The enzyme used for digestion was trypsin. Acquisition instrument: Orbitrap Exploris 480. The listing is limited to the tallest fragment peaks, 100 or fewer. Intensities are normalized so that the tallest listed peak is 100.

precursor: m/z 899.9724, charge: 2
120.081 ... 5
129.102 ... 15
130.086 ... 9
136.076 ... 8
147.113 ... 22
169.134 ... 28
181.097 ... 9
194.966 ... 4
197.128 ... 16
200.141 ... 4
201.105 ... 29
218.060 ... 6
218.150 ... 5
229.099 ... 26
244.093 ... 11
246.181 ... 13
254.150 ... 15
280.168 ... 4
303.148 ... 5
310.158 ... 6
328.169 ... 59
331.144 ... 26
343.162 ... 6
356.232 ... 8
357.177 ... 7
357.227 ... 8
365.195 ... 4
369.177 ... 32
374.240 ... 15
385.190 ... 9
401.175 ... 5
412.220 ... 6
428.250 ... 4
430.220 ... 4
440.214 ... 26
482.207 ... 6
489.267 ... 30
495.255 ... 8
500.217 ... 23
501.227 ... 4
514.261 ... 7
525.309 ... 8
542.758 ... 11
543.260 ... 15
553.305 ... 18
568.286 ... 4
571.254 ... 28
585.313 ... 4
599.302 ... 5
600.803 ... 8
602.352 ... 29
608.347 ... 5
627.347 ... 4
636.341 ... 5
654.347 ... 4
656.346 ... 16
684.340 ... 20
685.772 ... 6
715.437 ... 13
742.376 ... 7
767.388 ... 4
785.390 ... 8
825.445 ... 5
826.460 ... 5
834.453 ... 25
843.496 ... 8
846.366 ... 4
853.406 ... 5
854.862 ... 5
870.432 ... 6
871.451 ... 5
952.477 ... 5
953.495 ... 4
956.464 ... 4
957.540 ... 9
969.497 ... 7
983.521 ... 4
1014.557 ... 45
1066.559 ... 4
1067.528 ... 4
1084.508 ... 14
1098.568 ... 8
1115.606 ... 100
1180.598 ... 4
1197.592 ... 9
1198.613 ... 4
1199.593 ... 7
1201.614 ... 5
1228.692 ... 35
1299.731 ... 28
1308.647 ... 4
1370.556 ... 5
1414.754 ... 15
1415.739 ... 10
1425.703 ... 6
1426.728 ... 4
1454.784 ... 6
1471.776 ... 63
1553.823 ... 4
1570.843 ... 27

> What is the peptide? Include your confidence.
MPVGDAITGNQILDQVK (confidence 99%)

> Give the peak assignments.
y1 at 147.113, y2 at 246.181, y3 at 374.240, y4 at 489.267, y5 at 602.352, y6 at 715.437, y7 at 843.496, y8 at 957.540, y9 at 1014.557, y10 at 1115.606, y11 at 1228.692, y12 at 1299.731, y13 at 1414.754, y14 at 1471.776, y15 at 1570.843, y16++ at 834.453, b2 at 229.099, b3 at 328.169, b4 at 385.190, b5 at 500.217, b6 at 571.254, b7 at 684.340, b8 at 785.390, b11 at 1084.508, b12 at 1197.592, b14 at 1425.703, y1-H2O at 129.102, y1-NH3 at 130.086, y3-H2O at 356.232, y7-NH3 at 826.460, y15-NH3 at 1553.823, y16-H2O++ at 825.445, b3-H2O at 310.158, b5-H2O at 482.207, a2 at 201.105, a6 at 543.260, a7 at 656.346, internal-PV-CO at 169.134, internal-PV at 197.128, internal-DQ at 244.093, internal-PVG at 254.150, internal-DQV at 343.162, internal-LDQ at 357.177, internal-PVGD at 369.177, internal-TGNQ at 401.175, internal-PVGDA at 440.214

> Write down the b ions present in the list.
b2, b3, b4, b5, b6, b7, b8, b11, b12 and b14.